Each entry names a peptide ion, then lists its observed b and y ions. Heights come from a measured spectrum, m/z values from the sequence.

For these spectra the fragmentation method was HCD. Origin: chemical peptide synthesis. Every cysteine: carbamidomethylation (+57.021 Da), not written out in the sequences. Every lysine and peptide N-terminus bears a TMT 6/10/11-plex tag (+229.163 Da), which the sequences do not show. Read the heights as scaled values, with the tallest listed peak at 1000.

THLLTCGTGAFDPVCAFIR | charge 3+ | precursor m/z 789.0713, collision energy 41
1) 175.119/220 <y1>
2) 234.642/100 <b2++>
3) 288.203/50 <y2>
4) 291.184/220 <b3++>
5) 331.218/180 <b1>
6) 347.726/110 <b4++>
7) 398.250/80 <b5++>
8) 431.734/20 <y7++>
9) 435.271/50 <y3>
10) 468.277/1000 <b2>
11) 478.265/40 <b6++>
12) 506.309/70 <y4>
13) 506.776/50 <b7++>
14) 581.361/630 <b3>
15) 585.811/40 <b9++>
16) 666.339/190 <y5>
17) 694.445/290 <b4>
18) 765.408/70 <y6>
19) 795.493/90 <b5>
20) 862.460/860 <y7>
21) 955.523/10 <b6>
22) 977.487/70 <y8>
23) 1012.545/20 <b7>
24) 1124.556/40 <y9>
25) 1170.614/10 <b9>
26) 1195.593/10 <y10>
27) 1252.614/30 <y11>
28) 1410.683/10 <y13>

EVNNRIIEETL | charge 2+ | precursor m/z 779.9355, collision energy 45
1) 132.102/150 <y1>
2) 233.150/210 <y2>
3) 359.213/1000 <b1>
4) 421.738/490 <b5++>
5) 458.281/640 <b2>
6) 478.280/120 <b6++>
7) 572.324/680 <b3>
8) 599.343/120 <b8++>
9) 663.864/60 <b9++>
10) 686.367/440 <b4>
11) 842.468/50 <b5>
12) 987.547/50 <y8>
13) 1101.590/50 <y9>
14) 1200.658/110 <y10>

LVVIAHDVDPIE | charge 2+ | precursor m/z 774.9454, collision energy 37
1) 148.060/10 <y1>
2) 261.145/90 <y2>
3) 343.254/160 <b1>
4) 358.197/170 <y3>
5) 431.789/140 <b6++>
6) 442.323/280 <b2>
7) 473.224/40 <y4>
8) 489.303/1000 <b7++>
9) 538.837/90 <b8++>
10) 541.391/600 <b3>
11) 596.350/730 <b9++>
12) 644.877/70 <b10++>
13) 654.475/670 <b4>
14) 725.512/980 <b5>
15) 824.378/20 <y7>
16) 862.571/60 <b6>
17) 977.598/200 <b7>
18) 1076.667/40 <b8>
19) 1191.693/160 <b9>